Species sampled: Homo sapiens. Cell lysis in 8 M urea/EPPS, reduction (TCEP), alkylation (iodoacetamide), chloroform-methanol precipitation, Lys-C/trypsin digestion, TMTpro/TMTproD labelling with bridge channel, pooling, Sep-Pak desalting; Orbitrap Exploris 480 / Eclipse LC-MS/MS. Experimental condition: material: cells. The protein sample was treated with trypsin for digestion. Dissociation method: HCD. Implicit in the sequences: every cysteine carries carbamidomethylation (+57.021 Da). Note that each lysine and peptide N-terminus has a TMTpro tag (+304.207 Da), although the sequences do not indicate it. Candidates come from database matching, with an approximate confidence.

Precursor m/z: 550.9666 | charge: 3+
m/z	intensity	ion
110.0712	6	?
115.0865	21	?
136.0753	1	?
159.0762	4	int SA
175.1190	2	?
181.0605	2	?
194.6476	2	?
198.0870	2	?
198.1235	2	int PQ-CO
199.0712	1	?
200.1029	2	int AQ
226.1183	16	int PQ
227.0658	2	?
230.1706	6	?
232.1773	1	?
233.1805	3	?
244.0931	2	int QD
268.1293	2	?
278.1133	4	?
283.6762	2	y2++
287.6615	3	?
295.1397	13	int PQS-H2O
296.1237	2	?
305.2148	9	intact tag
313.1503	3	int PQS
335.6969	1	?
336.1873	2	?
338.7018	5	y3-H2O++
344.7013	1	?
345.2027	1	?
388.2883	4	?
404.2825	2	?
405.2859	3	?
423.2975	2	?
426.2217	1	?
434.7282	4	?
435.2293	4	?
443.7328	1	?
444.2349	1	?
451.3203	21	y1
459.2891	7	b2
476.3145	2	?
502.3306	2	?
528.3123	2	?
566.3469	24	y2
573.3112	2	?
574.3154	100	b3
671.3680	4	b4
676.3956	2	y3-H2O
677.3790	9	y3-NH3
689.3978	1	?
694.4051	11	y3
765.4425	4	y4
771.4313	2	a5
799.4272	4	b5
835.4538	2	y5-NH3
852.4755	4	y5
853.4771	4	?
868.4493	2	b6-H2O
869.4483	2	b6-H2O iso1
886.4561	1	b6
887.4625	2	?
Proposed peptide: PGDPQSAQDK (probable)
Modified residues: only the fixed ones; Elemental formula: C58[13C]14H117N15[15N]4O24; Monoisotopic mass: 1649.8870 Da; Error: -5.5 ppm; Matched intensity: 72%; Bond coverage: 8 of 9; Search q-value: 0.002; Protein: Splicing factor 1 (SF1, Q15637); Protein's organism: Homo sapiens; Observed mass: 1649.878 Da; Order not shown by the fragments: P1-G2